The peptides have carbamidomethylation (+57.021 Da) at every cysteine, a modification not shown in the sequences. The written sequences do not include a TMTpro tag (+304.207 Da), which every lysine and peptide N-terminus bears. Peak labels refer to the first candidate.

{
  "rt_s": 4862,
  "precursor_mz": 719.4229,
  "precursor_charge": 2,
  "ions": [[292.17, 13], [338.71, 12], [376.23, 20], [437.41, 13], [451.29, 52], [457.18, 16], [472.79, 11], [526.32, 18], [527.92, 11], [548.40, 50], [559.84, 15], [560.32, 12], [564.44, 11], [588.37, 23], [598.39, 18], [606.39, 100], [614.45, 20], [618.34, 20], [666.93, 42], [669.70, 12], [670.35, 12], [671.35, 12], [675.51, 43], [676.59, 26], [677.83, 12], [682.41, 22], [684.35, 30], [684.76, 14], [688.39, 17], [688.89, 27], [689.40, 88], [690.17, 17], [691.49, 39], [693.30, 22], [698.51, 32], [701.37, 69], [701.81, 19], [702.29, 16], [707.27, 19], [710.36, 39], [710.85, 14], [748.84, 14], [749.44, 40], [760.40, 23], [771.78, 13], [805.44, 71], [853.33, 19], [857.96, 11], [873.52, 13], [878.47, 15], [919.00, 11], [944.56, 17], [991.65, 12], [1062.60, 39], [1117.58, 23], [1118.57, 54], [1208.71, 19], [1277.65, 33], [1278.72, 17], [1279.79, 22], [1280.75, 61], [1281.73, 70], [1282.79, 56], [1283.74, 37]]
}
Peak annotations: 749.44 [y7]; 878.47 [y8 +E]; 991.65 [y9 +L]; 1062.60 [y10 +A]; 376.23 [b1 +A]; 560.32 [b3 +AL]; 689.40 [b4 +E]; 760.40 [b5 +A]; 873.52 [b6 +I]; 944.56 [b7 +A]; 671.35 [b4-H2O]; 710.36 [precursor-H2O^2]
Best candidate: AALEAIAYGVR
Certainty: very strong
Not ruled out: none in contention
Modified residues: only the fixed ones | Elemental formula: C59[13C]7H109N15[15N]2O18 | Error: +0.0 ppm | Explained intensity: 19% | Backbone bonds with an ion: 7 of 10 | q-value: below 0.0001 | Source protein: Carbohydrate kinase, FGGY (KY5_7963, A0A291QMN3) | Protein positions: 377-387 | Species: Streptomyces formicae | Precursor neutral mass: 1436.831 Da | Stretches of unproven order: Y8-R11

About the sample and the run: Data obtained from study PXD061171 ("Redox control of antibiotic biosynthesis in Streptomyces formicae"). The sample was prepared from Streptomyces formicae. Proteolysis: trypsin. The fragmentation method was CID, and the measurements were made on Orbitrap Eclipse. Fragments were measured at unit resolution, so match them within 0.5 m/z.